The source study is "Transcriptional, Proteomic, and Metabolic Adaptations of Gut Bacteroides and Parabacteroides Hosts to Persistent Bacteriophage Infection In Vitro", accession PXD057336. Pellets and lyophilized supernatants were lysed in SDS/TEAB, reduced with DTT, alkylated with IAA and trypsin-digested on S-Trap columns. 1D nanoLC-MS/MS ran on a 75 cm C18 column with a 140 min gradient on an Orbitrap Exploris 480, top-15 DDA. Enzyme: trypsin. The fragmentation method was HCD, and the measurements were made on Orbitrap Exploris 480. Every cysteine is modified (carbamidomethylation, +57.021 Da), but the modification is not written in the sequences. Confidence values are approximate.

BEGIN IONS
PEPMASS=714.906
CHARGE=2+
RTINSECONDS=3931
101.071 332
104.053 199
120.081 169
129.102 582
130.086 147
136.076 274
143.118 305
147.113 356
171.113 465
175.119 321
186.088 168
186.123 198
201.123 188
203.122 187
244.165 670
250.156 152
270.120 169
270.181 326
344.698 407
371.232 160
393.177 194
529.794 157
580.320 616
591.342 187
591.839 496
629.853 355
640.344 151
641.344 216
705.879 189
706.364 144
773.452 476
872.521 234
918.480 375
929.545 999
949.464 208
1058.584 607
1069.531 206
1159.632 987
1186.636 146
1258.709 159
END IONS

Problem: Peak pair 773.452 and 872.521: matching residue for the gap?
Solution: The gap equals 99.069 and corresponds to valine (V), which has a residue mass of 99.068.

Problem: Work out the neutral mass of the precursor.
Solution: Result 1427.797 Da; calc: (m/z − 1.00728) × 2.

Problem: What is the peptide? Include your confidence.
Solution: GLVTEGVEEVIKR [0.99]

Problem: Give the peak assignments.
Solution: a2 (143.118), b2 (171.113), y1 (175.119), internal VT (201.123), b3 (270.181), b4 (371.232), y9++ (529.794), y10++ (580.320), y11++ (629.853), y6 (773.452), y7 (872.521), y8 (929.545), y9 (1058.584), y10 (1159.632), y11 (1258.709)

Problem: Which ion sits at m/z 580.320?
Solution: The identity of the m/z 580.320 peak is y10++: the last 10 residues (TEGVEEVIKR), charge 2+.

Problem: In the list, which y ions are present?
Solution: y1, y6, y7, y8, y9, y10 and y11.